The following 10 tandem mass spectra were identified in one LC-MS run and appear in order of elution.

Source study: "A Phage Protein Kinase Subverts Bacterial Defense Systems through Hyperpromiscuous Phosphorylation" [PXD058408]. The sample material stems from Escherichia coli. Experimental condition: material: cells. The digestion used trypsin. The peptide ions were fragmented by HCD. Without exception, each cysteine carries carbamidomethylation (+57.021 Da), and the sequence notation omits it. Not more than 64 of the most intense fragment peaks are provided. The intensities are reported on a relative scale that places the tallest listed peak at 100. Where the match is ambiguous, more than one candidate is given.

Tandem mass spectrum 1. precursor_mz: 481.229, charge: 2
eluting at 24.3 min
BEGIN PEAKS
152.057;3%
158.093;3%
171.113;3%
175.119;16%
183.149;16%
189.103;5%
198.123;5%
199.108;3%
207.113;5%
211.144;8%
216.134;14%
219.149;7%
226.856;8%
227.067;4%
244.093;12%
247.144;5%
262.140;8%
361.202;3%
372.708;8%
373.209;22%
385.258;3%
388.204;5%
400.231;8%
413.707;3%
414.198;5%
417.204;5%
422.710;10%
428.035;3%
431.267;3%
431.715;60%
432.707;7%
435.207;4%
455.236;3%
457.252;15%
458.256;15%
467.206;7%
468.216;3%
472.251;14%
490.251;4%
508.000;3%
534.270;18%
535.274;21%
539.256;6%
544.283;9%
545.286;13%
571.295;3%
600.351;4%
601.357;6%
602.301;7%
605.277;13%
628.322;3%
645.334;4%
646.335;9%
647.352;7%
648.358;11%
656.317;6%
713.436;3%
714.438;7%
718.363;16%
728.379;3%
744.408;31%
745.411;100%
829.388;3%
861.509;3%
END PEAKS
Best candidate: DQIDEVDK (prob. 90%)
Modified residues: none; Cleavages seen: 4 of 7; Protein: T-protein (tyrA, P07023); Species: Escherichia coli
Assignments:
BEGIN PEAKS
152.057;3% "none"
158.093;3% "none"
171.113;3% "none"
175.119;16% "none"
183.149;16% "none"
189.103;5% "none"
198.123;5% "none"
199.108;3% "none"
207.113;5% "none"
211.144;8% "none"
216.134;14% "none"
219.149;7% "none"
226.856;8% "none"
227.067;4% "b2-NH3"
244.093;12% "b2"
247.144;5% "none"
262.140;8% "y2"
361.202;3% "none"
372.708;8% "none"
373.209;22% "none"
385.258;3% "none"
388.204;5% "none"
400.231;8% "none"
413.707;3% "none"
414.198;5% "none"
417.204;5% "none"
422.710;10% "none"
428.035;3% "none"
431.267;3% "none"
431.715;60% "none"
432.707;7% "none"
435.207;4% "none"
455.236;3% "none"
457.252;15% "none"
458.256;15% "none"
467.206;7% "none"
468.216;3% "none"
472.251;14% "none"
490.251;4% "y4"
508.000;3% "none"
534.270;18% "none"
535.274;21% "none"
539.256;6% "none"
544.283;9% "none"
545.286;13% "none"
571.295;3% "none"
600.351;4% "none"
601.357;6% "none"
602.301;7% "none"
605.277;13% "y5"
628.322;3% "none"
645.334;4% "none"
646.335;9% "none"
647.352;7% "none"
648.358;11% "none"
656.317;6% "none"
713.436;3% "none"
714.438;7% "none"
718.363;16% "y6"
728.379;3% "none"
744.408;31% "none"
745.411;100% "none"
829.388;3% "y7-NH3"
861.509;3% "none"
END PEAKS

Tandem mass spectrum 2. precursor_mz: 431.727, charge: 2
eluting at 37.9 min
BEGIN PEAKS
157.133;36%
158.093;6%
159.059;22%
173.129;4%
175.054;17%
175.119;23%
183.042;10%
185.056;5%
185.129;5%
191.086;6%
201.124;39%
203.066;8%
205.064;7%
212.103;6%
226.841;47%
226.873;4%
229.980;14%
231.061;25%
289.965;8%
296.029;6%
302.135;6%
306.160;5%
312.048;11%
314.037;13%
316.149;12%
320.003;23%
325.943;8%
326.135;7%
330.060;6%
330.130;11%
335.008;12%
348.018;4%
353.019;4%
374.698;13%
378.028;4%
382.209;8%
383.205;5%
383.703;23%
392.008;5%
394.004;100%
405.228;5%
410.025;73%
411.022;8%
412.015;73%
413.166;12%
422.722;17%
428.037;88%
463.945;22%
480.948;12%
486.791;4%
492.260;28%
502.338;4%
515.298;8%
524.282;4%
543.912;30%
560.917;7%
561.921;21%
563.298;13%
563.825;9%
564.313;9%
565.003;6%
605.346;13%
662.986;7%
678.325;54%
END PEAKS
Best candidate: QEISVMR (prob. 90%)
Modified residues: none; Cleavages seen: 5 of 6; Protein: DNA-binding transcriptional activator EvgA (evgA, P0ACZ6); Species: Escherichia coli
Assignments:
BEGIN PEAKS
157.133;36% "none"
158.093;6% "y1-NH3"
159.059;22% "none"
173.129;4% "none"
175.054;17% "none"
175.119;23% "y1"
183.042;10% "none"
185.056;5% "none"
185.129;5% "none"
191.086;6% "none"
201.124;39% "none"
203.066;8% "none"
205.064;7% "none"
212.103;6% "none"
226.841;47% "none"
226.873;4% "none"
229.980;14% "none"
231.061;25% "none"
289.965;8% "none"
296.029;6% "none"
302.135;6% "none"
306.160;5% "y2"
312.048;11% "none"
314.037;13% "none"
316.149;12% "none"
320.003;23% "none"
325.943;8% "none"
326.135;7% "none"
330.060;6% "none"
330.130;11% "none"
335.008;12% "none"
348.018;4% "none"
353.019;4% "none"
374.698;13% "none"
378.028;4% "none"
382.209;8% "none"
383.205;5% "none"
383.703;23% "none"
392.008;5% "none"
394.004;100% "none"
405.228;5% "y3"
410.025;73% "none"
411.022;8% "none"
412.015;73% "none"
413.166;12% "none"
422.722;17% "parent-H2O++"
428.037;88% "none"
463.945;22% "none"
480.948;12% "none"
486.791;4% "none"
492.260;28% "y4"
502.338;4% "none"
515.298;8% "none"
524.282;4% "none"
543.912;30% "none"
560.917;7% "none"
561.921;21% "none"
563.298;13% "none"
563.825;9% "none"
564.313;9% "none"
565.003;6% "none"
605.346;13% "y5"
662.986;7% "none"
678.325;54% "none"
END PEAKS

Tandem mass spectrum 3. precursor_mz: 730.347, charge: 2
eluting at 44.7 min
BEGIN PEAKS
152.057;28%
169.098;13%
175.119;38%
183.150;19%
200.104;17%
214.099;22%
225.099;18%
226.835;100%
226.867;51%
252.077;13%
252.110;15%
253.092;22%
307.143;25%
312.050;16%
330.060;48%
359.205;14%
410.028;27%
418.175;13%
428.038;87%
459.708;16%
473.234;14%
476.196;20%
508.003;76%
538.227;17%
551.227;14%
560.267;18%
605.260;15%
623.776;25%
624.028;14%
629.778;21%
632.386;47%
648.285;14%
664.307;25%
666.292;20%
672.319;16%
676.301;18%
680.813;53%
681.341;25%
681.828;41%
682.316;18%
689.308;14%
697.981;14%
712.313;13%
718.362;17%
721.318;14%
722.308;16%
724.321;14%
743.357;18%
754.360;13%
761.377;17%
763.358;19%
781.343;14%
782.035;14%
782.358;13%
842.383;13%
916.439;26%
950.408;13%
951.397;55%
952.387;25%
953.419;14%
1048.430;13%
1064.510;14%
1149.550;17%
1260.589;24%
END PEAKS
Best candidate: AQCAINIESPNDK (prob. 90%)
Modified residues: only the fixed ones; Cleavages seen: 5 of 12; Protein: Protein YhjJ (yhjJ, P37648); Species: Escherichia coli
Assignments:
BEGIN PEAKS
152.057;28% "none"
169.098;13% "none"
175.119;38% "none"
183.150;19% "none"
200.104;17% "b2"
214.099;22% "none"
225.099;18% "none"
226.835;100% "none"
226.867;51% "none"
252.077;13% "none"
252.110;15% "none"
253.092;22% "none"
307.143;25% "none"
312.050;16% "none"
330.060;48% "none"
359.205;14% "none"
410.028;27% "none"
418.175;13% "none"
428.038;87% "none"
459.708;16% "none"
473.234;14% "y4"
476.196;20% "none"
508.003;76% "none"
538.227;17% "none"
551.227;14% "none"
560.267;18% "y5"
605.260;15% "none"
623.776;25% "none"
624.028;14% "none"
629.778;21% "none"
632.386;47% "none"
648.285;14% "none"
664.307;25% "none"
666.292;20% "none"
672.319;16% "none"
676.301;18% "none"
680.813;53% "none"
681.341;25% "none"
681.828;41% "none"
682.316;18% "none"
689.308;14% "y6"
697.981;14% "none"
712.313;13% "none"
718.362;17% "none"
721.318;14% "none"
722.308;16% "none"
724.321;14% "none"
743.357;18% "none"
754.360;13% "b7-NH3"
761.377;17% "none"
763.358;19% "none"
781.343;14% "none"
782.035;14% "none"
782.358;13% "none"
842.383;13% "none"
916.439;26% "y8"
950.408;13% "none"
951.397;55% "none"
952.387;25% "none"
953.419;14% "none"
1048.430;13% "none"
1064.510;14% "none"
1149.550;17% "none"
1260.589;24% "y11"
END PEAKS

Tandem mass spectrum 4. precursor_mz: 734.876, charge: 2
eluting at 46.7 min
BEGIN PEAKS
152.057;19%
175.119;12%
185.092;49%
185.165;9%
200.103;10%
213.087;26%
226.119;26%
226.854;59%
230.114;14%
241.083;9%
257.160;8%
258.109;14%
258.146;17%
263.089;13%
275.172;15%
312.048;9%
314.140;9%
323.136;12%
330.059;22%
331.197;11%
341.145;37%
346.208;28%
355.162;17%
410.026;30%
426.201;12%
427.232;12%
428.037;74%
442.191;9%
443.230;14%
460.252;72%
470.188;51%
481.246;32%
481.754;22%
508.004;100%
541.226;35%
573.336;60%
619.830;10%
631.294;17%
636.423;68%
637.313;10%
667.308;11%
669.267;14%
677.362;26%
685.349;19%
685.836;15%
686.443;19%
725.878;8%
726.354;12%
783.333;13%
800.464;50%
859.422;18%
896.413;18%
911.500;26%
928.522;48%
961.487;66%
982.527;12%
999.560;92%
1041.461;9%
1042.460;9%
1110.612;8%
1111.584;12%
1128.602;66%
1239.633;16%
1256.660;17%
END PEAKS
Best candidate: DPQEAQNIINAQK (prob. 99%)
Modified residues: none; Cleavages seen: 11 of 12; Protein: UDP-galactopyranose mutase (glf, P37747); Species: Escherichia coli
Assignments:
BEGIN PEAKS
152.057;19% "none"
175.119;12% "none"
185.092;49% "a2"
185.165;9% "none"
200.103;10% "int AQ"
213.087;26% "b2"
226.119;26% "int PQ"
226.854;59% "none"
230.114;14% "int QE-CO"
241.083;9% "none"
257.160;8% "y2-H2O"
258.109;14% "int QE"
258.146;17% "y2-NH3"
263.089;13% "none"
275.172;15% "y2"
312.048;9% "none"
314.140;9% "none"
323.136;12% "b3-H2O"
330.059;22% "none"
331.197;11% "none"
341.145;37% "b3"
346.208;28% "y3"
355.162;17% "int PQE"
410.026;30% "none"
426.201;12% "int PQEA"
427.232;12% "int AQNI"
428.037;74% "none"
442.191;9% "a4"
443.230;14% "y4-NH3"
460.252;72% "y4"
470.188;51% "b4"
481.246;32% "none"
481.754;22% "none"
508.004;100% "none"
541.226;35% "b5"
573.336;60% "y5"
619.830;10% "y11-H2O++"
631.294;17% "none"
636.423;68% "none"
637.313;10% "none"
667.308;11% "none"
669.267;14% "none"
677.362;26% "y12++"
685.349;19% "none"
685.836;15% "none"
686.443;19% "none"
725.878;8% "none"
726.354;12% "parent-NH3++"
783.333;13% "b7"
800.464;50% "y7"
859.422;18% "none"
896.413;18% "b8"
911.500;26% "y8-NH3"
928.522;48% "y8"
961.487;66% "none"
982.527;12% "y9-NH3"
999.560;92% "y9"
1041.461;9% "none"
1042.460;9% "none"
1110.612;8% "none"
1111.584;12% "y10-NH3"
1128.602;66% "y10"
1239.633;16% "y11-NH3"
1256.660;17% "y11"
END PEAKS

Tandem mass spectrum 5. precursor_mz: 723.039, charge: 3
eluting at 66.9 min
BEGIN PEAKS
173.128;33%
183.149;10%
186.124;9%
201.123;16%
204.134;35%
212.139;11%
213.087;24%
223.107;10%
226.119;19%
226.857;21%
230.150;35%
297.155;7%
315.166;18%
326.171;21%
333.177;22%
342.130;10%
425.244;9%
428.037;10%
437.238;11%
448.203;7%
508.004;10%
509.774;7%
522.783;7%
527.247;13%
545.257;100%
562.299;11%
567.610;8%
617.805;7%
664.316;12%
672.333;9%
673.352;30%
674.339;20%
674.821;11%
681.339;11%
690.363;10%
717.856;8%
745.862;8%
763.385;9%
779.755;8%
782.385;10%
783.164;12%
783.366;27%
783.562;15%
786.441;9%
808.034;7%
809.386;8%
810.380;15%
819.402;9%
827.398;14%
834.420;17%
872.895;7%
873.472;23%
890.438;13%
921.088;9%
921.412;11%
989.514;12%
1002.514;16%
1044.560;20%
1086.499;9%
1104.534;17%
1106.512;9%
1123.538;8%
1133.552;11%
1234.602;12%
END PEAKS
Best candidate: QIYEHGVPQAPLAVTGETEK (prob. 90%)
Modified residues: none; Cleavages seen: 5 of 19; Protein: DNA gyrase subunit B (gyrB, P0AES7); Species: Escherichia coli
Assignments:
BEGIN PEAKS
173.128;33% "none"
183.149;10% "none"
186.124;9% "none"
201.123;16% "none"
204.134;35% "none"
212.139;11% "none"
213.087;24% "none"
223.107;10% "none"
226.119;19% "none"
226.857;21% "none"
230.150;35% "none"
297.155;7% "int PQA"
315.166;18% "none"
326.171;21% "none"
333.177;22% "none"
342.130;10% "none"
425.244;9% "none"
428.037;10% "none"
437.238;11% "none"
448.203;7% "none"
508.004;10% "none"
509.774;7% "none"
522.783;7% "y10++"
527.247;13% "none"
545.257;100% "y5-H2O"
562.299;11% "none"
567.610;8% "none"
617.805;7% "none"
664.316;12% "y6"
672.333;9% "none"
673.352;30% "none"
674.339;20% "none"
674.821;11% "none"
681.339;11% "none"
690.363;10% "none"
717.856;8% "none"
745.862;8% "none"
763.385;9% "y7"
779.755;8% "none"
782.385;10% "none"
783.164;12% "none"
783.366;27% "none"
783.562;15% "none"
786.441;9% "none"
808.034;7% "none"
809.386;8% "b7-H2O"
810.380;15% "b7-NH3"
819.402;9% "none"
827.398;14% "b7"
834.420;17% "y8"
872.895;7% "none"
873.472;23% "none"
890.438;13% "none"
921.088;9% "none"
921.412;11% "none"
989.514;12% "none"
1002.514;16% "none"
1044.560;20% "y10"
1086.499;9% "none"
1104.534;17% "none"
1106.512;9% "none"
1123.538;8% "none"
1133.552;11% "none"
1234.602;12% "none"
END PEAKS

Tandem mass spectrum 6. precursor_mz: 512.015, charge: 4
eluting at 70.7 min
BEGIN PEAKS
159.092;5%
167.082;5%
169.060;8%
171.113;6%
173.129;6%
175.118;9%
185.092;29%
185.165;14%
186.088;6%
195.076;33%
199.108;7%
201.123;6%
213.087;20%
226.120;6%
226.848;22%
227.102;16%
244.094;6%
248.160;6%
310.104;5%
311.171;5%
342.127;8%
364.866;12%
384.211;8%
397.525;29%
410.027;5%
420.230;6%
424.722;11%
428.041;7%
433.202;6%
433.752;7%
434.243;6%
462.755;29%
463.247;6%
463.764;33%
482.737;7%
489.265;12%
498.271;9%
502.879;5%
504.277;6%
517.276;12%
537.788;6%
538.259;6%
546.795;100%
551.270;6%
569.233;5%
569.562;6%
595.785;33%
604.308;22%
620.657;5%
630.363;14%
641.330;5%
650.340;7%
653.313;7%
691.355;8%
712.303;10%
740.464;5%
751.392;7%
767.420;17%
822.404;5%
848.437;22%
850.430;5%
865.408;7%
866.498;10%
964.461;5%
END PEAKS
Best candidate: ANGLNHYLADKPTVMAAMK (prob. 90%)
Modified residues: none; Cleavages seen: 6 of 18; Protein: 7-cyano-7-deazaguanine synthase (queC, Q8XE52); Species: Escherichia coli
Assignments:
BEGIN PEAKS
159.092;5% "none"
167.082;5% "none"
169.060;8% "b2-NH3"
171.113;6% "none"
173.129;6% "none"
175.118;9% "none"
185.092;29% "none"
185.165;14% "none"
186.088;6% "b2"
195.076;33% "none"
199.108;7% "none"
201.123;6% "none"
213.087;20% "none"
226.120;6% "none"
226.848;22% "none"
227.102;16% "none"
244.094;6% "none"
248.160;6% "none"
310.104;5% "none"
311.171;5% "none"
342.127;8% "none"
364.866;12% "none"
384.211;8% "none"
397.525;29% "none"
410.027;5% "none"
420.230;6% "y4"
424.722;11% "y8++"
428.041;7% "none"
433.202;6% "none"
433.752;7% "none"
434.243;6% "none"
462.755;29% "none"
463.247;6% "none"
463.764;33% "none"
482.737;7% "none"
489.265;12% "none"
498.271;9% "none"
502.879;5% "none"
504.277;6% "none"
517.276;12% "none"
537.788;6% "none"
538.259;6% "none"
546.795;100% "none"
551.270;6% "y5"
569.233;5% "none"
569.562;6% "none"
595.785;33% "none"
604.308;22% "none"
620.657;5% "y17+++"
630.363;14% "none"
641.330;5% "none"
650.340;7% "y6"
653.313;7% "none"
691.355;8% "none"
712.303;10% "none"
740.464;5% "none"
751.392;7% "y7"
767.420;17% "none"
822.404;5% "none"
848.437;22% "y8"
850.430;5% "none"
865.408;7% "none"
866.498;10% "none"
964.461;5% "none"
END PEAKS

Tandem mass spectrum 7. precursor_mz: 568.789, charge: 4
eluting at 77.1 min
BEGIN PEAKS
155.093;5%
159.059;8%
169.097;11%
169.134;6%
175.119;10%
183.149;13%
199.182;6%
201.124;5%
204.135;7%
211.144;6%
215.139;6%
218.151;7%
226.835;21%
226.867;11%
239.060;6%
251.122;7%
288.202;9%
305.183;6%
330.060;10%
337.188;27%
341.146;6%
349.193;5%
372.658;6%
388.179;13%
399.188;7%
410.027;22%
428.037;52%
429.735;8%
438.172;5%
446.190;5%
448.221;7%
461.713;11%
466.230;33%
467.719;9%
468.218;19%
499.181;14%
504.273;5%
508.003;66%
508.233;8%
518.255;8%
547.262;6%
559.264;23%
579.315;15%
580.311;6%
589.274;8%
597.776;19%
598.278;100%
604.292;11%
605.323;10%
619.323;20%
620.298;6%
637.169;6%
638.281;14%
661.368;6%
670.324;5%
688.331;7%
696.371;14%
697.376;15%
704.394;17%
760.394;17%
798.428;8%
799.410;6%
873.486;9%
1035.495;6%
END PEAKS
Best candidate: HQGDVTHFLPENVHQALMAK (prob. 90%)
Modified residues: none; Cleavages seen: 11 of 19; Protein: Phosphopantetheine adenylyltransferase (coaD, P0A6I7); Species: Escherichia coli
Assignments:
BEGIN PEAKS
155.093;5% "none"
159.059;8% "none"
169.097;11% "none"
169.134;6% "none"
175.119;10% "none"
183.149;13% "none"
199.182;6% "none"
201.124;5% "y2-NH3"
204.135;7% "none"
211.144;6% "none"
215.139;6% "none"
218.151;7% "y2"
226.835;21% "none"
226.867;11% "none"
239.060;6% "none"
251.122;7% "none"
288.202;9% "none"
305.183;6% "none"
330.060;10% "none"
337.188;27% "none"
341.146;6% "none"
349.193;5% "y3"
372.658;6% "none"
388.179;13% "b7++"
399.188;7% "none"
410.027;22% "none"
428.037;52% "none"
429.735;8% "none"
438.172;5% "b4"
446.190;5% "none"
448.221;7% "none"
461.713;11% "b8++"
466.230;33% "none"
467.719;9% "none"
468.218;19% "none"
499.181;14% "none"
504.273;5% "none"
508.003;66% "none"
508.233;8% "none"
518.255;8% "b9++"
547.262;6% "none"
559.264;23% "none"
579.315;15% "none"
580.311;6% "none"
589.274;8% "none"
597.776;19% "none"
598.278;100% "none"
604.292;11% "b16+++"
605.323;10% "none"
619.323;20% "y11++"
620.298;6% "none"
637.169;6% "none"
638.281;14% "b6"
661.368;6% "y6"
670.324;5% "none"
688.331;7% "b12++"
696.371;14% "none"
697.376;15% "none"
704.394;17% "none"
760.394;17% "none"
798.428;8% "y7"
799.410;6% "none"
873.486;9% "none"
1035.495;6% "b9"
END PEAKS

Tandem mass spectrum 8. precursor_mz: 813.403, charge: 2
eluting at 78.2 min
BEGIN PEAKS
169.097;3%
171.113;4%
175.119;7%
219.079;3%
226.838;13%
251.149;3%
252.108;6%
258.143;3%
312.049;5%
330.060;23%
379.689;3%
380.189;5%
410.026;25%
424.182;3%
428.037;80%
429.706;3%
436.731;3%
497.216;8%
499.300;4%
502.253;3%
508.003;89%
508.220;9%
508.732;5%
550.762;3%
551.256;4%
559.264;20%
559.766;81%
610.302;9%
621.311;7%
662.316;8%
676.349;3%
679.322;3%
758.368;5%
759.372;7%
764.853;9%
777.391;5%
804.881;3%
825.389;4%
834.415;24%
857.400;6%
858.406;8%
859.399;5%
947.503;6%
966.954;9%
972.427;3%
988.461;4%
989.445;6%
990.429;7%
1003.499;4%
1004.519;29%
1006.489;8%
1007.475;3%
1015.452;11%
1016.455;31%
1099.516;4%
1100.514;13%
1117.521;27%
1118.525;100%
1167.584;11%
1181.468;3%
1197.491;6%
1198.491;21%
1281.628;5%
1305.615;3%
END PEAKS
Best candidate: GLSSNYGLGTQEMLR (prob. 90%)
Modified residues: none; Cleavages seen: 10 of 14; Protein: LPS-assembly protein LptD (lptD, Q8XA13); Species: Escherichia coli
Assignments:
BEGIN PEAKS
169.097;3% "none"
171.113;4% "b2"
175.119;7% "y1"
219.079;3% "none"
226.838;13% "none"
251.149;3% "none"
252.108;6% "none"
258.143;3% "b3"
312.049;5% "none"
330.060;23% "none"
379.689;3% "none"
380.189;5% "none"
410.026;25% "none"
424.182;3% "none"
428.037;80% "none"
429.706;3% "none"
436.731;3% "none"
497.216;8% "none"
499.300;4% "none"
502.253;3% "none"
508.003;89% "none"
508.220;9% "none"
508.732;5% "none"
550.762;3% "none"
551.256;4% "none"
559.264;20% "none"
559.766;81% "none"
610.302;9% "none"
621.311;7% "none"
662.316;8% "none"
676.349;3% "y5"
679.322;3% "none"
758.368;5% "none"
759.372;7% "none"
764.853;9% "none"
777.391;5% "y6"
804.881;3% "parent-NH3++"
825.389;4% "none"
834.415;24% "y7"
857.400;6% "none"
858.406;8% "none"
859.399;5% "none"
947.503;6% "y8"
966.954;9% "none"
972.427;3% "none"
988.461;4% "none"
989.445;6% "none"
990.429;7% "none"
1003.499;4% "none"
1004.519;29% "y9"
1006.489;8% "none"
1007.475;3% "none"
1015.452;11% "none"
1016.455;31% "none"
1099.516;4% "none"
1100.514;13% "none"
1117.521;27% "none"
1118.525;100% "none"
1167.584;11% "y10"
1181.468;3% "none"
1197.491;6% "none"
1198.491;21% "none"
1281.628;5% "y11"
1305.615;3% "none"
END PEAKS

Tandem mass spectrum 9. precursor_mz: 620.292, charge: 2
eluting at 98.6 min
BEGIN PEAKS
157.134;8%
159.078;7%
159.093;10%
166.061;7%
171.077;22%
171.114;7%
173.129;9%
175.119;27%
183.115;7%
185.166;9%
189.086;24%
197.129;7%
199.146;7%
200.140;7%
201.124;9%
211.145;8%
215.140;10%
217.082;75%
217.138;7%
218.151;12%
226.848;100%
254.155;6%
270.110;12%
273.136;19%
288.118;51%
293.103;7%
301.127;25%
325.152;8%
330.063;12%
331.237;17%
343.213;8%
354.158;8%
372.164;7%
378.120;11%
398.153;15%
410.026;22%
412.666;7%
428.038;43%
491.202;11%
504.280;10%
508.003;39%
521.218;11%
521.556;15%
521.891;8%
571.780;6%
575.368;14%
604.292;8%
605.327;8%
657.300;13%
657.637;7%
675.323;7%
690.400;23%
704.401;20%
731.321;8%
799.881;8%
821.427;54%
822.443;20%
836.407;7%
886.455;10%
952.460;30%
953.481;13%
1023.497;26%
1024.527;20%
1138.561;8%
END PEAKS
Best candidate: TDAMMDMLLAK (prob. 99%)
Modified residues: none; Cleavages seen: 6 of 10; Protein: DNA topoisomerase 4 subunit B (parE, P20083); Species: Escherichia coli
Assignments:
BEGIN PEAKS
157.134;8% "none"
159.078;7% "none"
159.093;10% "none"
166.061;7% "none"
171.077;22% "none"
171.114;7% "none"
173.129;9% "none"
175.119;27% "none"
183.115;7% "none"
185.166;9% "none"
189.086;24% "a2"
197.129;7% "none"
199.146;7% "none"
200.140;7% "y2-H2O"
201.124;9% "y2-NH3"
211.145;8% "none"
215.140;10% "none"
217.082;75% "b2"
217.138;7% "none"
218.151;12% "y2"
226.848;100% "none"
254.155;6% "none"
270.110;12% "b3-H2O"
273.136;19% "none"
288.118;51% "b3"
293.103;7% "none"
301.127;25% "none"
325.152;8% "none"
330.063;12% "none"
331.237;17% "y3"
343.213;8% "none"
354.158;8% "none"
372.164;7% "none"
378.120;11% "none"
398.153;15% "none"
410.026;22% "none"
412.666;7% "none"
428.038;43% "none"
491.202;11% "int MDML"
504.280;10% "none"
508.003;39% "none"
521.218;11% "none"
521.556;15% "none"
521.891;8% "none"
571.780;6% "none"
575.368;14% "y5"
604.292;8% "none"
605.327;8% "none"
657.300;13% "none"
657.637;7% "none"
675.323;7% "none"
690.400;23% "none"
704.401;20% "none"
731.321;8% "none"
799.881;8% "none"
821.427;54% "y7"
822.443;20% "none"
836.407;7% "none"
886.455;10% "none"
952.460;30% "y8"
953.481;13% "none"
1023.497;26% "y9"
1024.527;20% "none"
1138.561;8% "none"
END PEAKS

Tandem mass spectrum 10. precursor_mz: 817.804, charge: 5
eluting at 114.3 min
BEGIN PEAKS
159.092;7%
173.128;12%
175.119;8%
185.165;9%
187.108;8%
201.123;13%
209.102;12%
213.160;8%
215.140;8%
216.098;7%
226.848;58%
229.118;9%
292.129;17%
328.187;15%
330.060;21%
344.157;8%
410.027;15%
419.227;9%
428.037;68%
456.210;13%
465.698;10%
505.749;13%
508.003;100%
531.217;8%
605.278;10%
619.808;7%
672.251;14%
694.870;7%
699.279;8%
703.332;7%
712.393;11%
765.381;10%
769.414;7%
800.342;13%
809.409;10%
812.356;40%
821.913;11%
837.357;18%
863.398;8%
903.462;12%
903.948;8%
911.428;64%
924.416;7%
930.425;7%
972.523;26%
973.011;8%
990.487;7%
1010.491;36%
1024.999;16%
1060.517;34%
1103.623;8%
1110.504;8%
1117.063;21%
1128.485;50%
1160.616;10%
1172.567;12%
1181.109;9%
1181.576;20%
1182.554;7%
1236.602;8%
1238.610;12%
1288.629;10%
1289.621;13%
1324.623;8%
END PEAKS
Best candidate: AHPYDDLVVLDVTASQQLADQYLDFASHGFHVISANK (prob. 90%)
Modified residues: none; Cleavages seen: 15 of 36; Protein: Bifunctional aspartokinase/homoserine dehydrogenase 2 (metL, P00562); Species: Escherichia coli
Assignments:
BEGIN PEAKS
159.092;7% "none"
173.128;12% "none"
175.119;8% "none"
185.165;9% "none"
187.108;8% "none"
201.123;13% "none"
209.102;12% "b2"
213.160;8% "none"
215.140;8% "none"
216.098;7% "none"
226.848;58% "none"
229.118;9% "none"
292.129;17% "none"
328.187;15% "int DLV"
330.060;21% "none"
344.157;8% "int SQQ"
410.027;15% "none"
419.227;9% "y4"
428.037;68% "none"
456.210;13% "b8++"
465.698;10% "none"
505.749;13% "b9++"
508.003;100% "none"
531.217;8% "none"
605.278;10% "none"
619.808;7% "b11++"
672.251;14% "none"
694.870;7% "none"
699.279;8% "b6"
703.332;7% "int PYDDLV"
712.393;11% "none"
765.381;10% "y14++"
769.414;7% "none"
800.342;13% "none"
809.409;10% "none"
812.356;40% "b7"
821.913;11% "y15++"
837.357;18% "none"
863.398;8% "none"
903.462;12% "y16++"
903.948;8% "none"
911.428;64% "b8"
924.416;7% "none"
930.425;7% "none"
972.523;26% "y9"
973.011;8% "none"
990.487;7% "none"
1010.491;36% "b9"
1024.999;16% "y18++"
1060.517;34% "y19++"
1103.623;8% "none"
1110.504;8% "none"
1117.063;21% "y20++"
1128.485;50% "none"
1160.616;10% "none"
1172.567;12% "y21-NH3++"
1181.109;9% "none"
1181.576;20% "none"
1182.554;7% "none"
1236.602;8% "y22-NH3++"
1238.610;12% "b11"
1288.629;10% "y23++"
1289.621;13% "none"
1324.623;8% "none"
END PEAKS